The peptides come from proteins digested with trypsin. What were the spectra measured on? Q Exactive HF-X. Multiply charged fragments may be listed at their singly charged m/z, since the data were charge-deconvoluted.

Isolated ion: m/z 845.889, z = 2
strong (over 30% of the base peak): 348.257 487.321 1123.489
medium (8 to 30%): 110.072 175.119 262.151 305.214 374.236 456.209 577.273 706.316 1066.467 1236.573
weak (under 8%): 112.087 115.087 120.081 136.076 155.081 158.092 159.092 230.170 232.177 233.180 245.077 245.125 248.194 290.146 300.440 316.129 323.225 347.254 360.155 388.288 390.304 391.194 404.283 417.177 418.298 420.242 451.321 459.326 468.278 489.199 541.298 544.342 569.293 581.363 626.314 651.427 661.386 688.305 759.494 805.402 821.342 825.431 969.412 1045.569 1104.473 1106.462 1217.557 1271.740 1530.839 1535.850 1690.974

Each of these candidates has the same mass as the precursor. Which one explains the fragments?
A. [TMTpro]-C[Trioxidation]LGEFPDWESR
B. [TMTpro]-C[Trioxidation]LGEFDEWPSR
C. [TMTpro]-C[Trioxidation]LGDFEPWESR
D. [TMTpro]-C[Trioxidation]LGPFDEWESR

Choose D, [TMTpro]-C[Trioxidation]LGPFDEWESR.

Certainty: 90%
Fragment assignments: imm R-NH3 112.087, imm F 120.081, y1-NH3 158.092, imm W 159.092, y1 175.119, y2-NH3 245.125, y2 262.151, intact tag 305.214, internal PFD 360.155, y3 391.194, internal GPFD 417.177, b1 456.209, internal PFDE 489.199, a2 541.298, b2 569.293, y4 577.273, b3 626.314, y5-H2O 688.305, y5 706.316, y6 821.342, y9-H2O 1104.473, y10-H2O 1217.557